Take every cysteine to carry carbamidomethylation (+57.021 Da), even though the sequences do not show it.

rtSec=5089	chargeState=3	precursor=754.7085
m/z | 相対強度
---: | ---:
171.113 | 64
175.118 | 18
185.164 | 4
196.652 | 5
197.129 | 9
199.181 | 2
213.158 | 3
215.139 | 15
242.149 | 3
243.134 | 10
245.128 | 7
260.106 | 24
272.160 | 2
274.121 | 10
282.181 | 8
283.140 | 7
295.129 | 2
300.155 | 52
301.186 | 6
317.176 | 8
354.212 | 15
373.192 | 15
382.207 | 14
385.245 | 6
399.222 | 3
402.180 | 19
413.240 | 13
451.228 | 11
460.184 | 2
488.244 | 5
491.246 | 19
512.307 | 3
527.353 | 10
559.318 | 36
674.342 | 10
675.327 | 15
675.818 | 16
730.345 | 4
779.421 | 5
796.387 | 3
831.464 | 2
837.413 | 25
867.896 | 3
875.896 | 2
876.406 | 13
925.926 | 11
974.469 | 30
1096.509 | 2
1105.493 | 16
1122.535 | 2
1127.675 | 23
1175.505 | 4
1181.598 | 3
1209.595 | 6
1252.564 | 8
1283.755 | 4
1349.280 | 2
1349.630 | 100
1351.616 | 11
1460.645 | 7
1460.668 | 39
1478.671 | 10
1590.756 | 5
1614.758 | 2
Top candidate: GLEIVCLQPFMHYDGLVDR [99%]
Chemical formula: C101H156N26O29S2; Theoretical neutral mass: 2261.0973 Da; Error: +2.8 ppm; Explained intensity: 69%; Bond coverage: 13 of 18; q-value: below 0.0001; Protein: QA4 (qa4, A0A8S8ZKR8); Residues the ladder does not order: G1-L2, L7-Q8, G15-D18
Labelled peaks: {"171.113": "b2", "175.118": "y1", "185.164": "int(IV-CO)", "213.158": "int(IV)", "215.139": "int(LE-CO)", "242.149": "int(LQ)", "243.134": "int(LE)", "245.128": "int(PF)", "260.106": "int(VC)", "272.160": "a3", "274.121": "int(CL)", "300.155": "b3", "373.192": "int(IVC)", "385.245": "a4", "402.180": "int(CLQ)", "413.240": "b4", "512.307": "b5", "559.318": "y5", "674.342": "y6", "675.327": "y11++", "730.345": "y12-H2O++", "837.413": "y7", "875.896": "y14++", "974.469": "y8", "1105.493": "y9", "1252.564": "y10", "1349.630": "y11", "1460.668": "y12-NH3", "1590.756": "y13"}

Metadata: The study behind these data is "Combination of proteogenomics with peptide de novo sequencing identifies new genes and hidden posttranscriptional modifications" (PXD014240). Organism(s): Sordaria macrospora. Recorded for this sample: strain: R19027 (wild type); genotype: wild type; genome: PRJNA391581; material: mycelium; time: 7 days; medium: BMM liquid medium; method: trypsin digestion, pH 8. The peptides result from digestion with trypsin.